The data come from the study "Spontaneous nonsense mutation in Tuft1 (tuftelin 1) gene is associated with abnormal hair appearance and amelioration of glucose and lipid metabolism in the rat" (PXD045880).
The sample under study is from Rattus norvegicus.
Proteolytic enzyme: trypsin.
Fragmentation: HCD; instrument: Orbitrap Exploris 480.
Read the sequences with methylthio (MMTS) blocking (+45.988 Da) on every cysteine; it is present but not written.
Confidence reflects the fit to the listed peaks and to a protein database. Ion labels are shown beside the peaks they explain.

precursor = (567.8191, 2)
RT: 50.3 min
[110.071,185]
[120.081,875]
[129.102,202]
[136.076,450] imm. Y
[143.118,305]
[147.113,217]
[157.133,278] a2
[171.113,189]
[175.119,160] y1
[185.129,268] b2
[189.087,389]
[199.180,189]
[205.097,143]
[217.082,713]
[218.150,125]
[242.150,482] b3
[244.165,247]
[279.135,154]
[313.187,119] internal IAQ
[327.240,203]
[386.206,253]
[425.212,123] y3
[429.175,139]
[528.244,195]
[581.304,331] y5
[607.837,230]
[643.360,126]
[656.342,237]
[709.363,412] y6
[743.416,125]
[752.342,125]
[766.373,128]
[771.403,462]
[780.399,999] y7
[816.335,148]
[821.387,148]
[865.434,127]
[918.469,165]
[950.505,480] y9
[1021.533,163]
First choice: LAGIAQGVYSR
P(correct): 0.99
Calculated mass: 1133.6193 Da
Intensity explained: 37%
Bonds covered: 7 of 10
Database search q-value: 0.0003
Protein match: Acyl-CoA dehydrogenase family member 11 (Acad11, B3DMA2)
Residues: 315-325
Organism: Rattus norvegicus
Observed mass: 1133.624 Da